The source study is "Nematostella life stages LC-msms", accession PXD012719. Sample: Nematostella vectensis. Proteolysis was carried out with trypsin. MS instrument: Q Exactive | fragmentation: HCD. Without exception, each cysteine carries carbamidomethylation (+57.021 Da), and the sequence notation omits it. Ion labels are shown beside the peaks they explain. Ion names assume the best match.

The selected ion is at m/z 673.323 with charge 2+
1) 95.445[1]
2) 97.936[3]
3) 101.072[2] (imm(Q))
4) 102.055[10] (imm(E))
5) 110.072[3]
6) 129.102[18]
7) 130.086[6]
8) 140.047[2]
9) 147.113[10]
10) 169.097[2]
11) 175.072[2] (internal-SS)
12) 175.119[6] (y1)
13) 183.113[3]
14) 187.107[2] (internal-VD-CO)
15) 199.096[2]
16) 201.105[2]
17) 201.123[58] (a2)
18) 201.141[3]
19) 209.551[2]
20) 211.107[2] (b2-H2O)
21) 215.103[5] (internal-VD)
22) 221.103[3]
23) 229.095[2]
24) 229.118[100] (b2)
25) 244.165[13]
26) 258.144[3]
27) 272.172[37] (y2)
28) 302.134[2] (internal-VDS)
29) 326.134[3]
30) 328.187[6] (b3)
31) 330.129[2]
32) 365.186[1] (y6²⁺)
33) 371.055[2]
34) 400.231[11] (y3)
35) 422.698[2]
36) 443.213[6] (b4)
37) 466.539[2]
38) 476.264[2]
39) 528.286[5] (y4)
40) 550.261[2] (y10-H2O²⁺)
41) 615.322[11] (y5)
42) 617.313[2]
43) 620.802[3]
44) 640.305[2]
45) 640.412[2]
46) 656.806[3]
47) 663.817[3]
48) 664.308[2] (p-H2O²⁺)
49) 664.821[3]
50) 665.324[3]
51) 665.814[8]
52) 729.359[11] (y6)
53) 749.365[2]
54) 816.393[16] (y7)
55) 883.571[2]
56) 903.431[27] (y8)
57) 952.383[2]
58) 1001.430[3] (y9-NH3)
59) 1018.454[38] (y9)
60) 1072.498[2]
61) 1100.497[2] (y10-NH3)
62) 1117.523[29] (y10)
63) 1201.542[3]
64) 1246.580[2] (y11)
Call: VEVDSSNSQQPR
Assignment confidence: near certain, 99%
Monoisotopic mass: 1344.6270 Da
Matched intensity: 76%
Observed mass: 1344.631 Da
Order not shown by the fragments: none